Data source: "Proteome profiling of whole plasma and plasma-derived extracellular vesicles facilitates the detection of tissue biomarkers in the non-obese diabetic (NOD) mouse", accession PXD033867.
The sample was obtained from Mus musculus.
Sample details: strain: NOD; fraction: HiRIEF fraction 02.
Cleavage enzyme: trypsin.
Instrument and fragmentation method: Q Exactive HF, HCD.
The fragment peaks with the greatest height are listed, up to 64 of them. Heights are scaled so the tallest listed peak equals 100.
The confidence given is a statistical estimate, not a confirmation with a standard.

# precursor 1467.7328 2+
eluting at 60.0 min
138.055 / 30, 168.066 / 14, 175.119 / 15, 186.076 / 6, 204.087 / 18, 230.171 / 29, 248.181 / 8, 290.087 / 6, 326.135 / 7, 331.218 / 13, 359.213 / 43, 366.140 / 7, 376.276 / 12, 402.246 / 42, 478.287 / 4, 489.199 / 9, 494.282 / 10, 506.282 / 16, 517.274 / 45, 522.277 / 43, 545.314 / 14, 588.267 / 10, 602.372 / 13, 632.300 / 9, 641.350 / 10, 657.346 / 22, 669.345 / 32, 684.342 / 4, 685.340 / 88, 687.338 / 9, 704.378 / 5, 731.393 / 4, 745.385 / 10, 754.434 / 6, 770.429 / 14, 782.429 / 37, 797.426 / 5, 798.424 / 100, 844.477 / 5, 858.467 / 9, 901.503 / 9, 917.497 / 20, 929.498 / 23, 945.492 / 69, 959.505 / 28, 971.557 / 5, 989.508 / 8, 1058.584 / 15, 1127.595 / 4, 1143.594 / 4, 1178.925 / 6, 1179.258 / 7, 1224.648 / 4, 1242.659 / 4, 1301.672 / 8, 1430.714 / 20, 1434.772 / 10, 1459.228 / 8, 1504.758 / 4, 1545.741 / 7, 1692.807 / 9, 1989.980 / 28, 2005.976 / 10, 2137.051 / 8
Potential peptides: unidentified